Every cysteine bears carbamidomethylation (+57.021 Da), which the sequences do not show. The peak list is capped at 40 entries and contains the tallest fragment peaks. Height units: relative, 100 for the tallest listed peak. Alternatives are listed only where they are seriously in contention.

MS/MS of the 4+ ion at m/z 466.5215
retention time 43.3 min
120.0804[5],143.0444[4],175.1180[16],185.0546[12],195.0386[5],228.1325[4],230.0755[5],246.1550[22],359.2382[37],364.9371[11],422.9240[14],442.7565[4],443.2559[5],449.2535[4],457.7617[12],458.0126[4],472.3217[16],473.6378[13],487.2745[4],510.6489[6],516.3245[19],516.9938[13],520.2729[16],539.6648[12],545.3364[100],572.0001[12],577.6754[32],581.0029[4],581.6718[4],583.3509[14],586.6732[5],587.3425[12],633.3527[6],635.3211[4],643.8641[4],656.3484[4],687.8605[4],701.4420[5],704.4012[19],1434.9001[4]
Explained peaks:
| m/z | ion |
|---|---|
| 120.0804 | immonium F |
| 175.1180 | y1+ |
| 230.0755 | b2+ |
| 246.1550 | y2+ |
| 359.2382 | y3+ |
| 472.3217 | y4+ |
| 473.6378 | y11+++ |
| 516.3245 | y12+++ |
| 545.3364 | y13+++ |
| 583.3509 | y14+++ |
| 687.8605 | b11-NH3++ |
Suggested sequence: DNSQFLRRKFVLLAR
Assignment confidence: 99%
PTMs: none
Mass error: -3.7 ppm
Protein: Arf-GAP with dual PH domain-containing protein 2 (ADAP2, Q9NPF8)
Protein positions: 145-159
Neutral mass: 1862.057 Da

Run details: Sample source (organism): Homo sapiens. Enzyme: trypsin. For these spectra the fragmentation method was HCD.